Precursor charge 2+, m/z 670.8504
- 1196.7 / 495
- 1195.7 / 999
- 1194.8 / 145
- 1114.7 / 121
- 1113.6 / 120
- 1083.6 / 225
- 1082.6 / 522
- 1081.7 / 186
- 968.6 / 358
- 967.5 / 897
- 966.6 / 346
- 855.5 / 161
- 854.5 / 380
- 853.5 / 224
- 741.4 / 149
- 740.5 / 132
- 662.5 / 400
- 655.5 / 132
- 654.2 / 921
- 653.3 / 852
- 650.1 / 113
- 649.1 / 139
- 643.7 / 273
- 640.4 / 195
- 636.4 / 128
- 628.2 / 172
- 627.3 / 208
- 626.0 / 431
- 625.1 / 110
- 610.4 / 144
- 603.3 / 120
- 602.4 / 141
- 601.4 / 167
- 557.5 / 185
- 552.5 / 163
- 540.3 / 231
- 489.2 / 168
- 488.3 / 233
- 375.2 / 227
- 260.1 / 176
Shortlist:
1. DLPPDTTLLDLQ (leaning, 80%)
Measured neutral mass: 1339.686 Da
Assigned peaks: 260.1 = y2 | 375.2 = y3 | 488.3 = y4 | 601.4 = y5 | 740.5 = b7 | 853.5 = b8 | 966.6 = b9 | 1081.7 = b10 | 1194.8 = b11

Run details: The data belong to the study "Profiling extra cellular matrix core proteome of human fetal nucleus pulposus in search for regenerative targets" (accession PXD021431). The sample was sourced from Homo sapiens. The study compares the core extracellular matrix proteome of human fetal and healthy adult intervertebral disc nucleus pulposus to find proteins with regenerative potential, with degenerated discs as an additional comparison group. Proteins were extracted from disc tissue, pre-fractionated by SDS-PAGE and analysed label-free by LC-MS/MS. About 200 mg nucleus pulposus tissue extracted with RIPA and 2% SDS buffers, organic-solvent cleanup, 10% SDS-PAGE pre-fractionation, in-gel tryptic digestion, label-free ESI-LC-MS/MS on an LTQ Orbitrap Velos. Experimental condition: material: nucleus pulposus tissue; extract: total protein (RIPA and 2% SDS), SDS-PAGE pre-fractionated. Protein cleavage by trypsin. Run on LTQ Orbitrap Velos, fragmented with CID. Fragment m/z values are accurate only to about 0.5.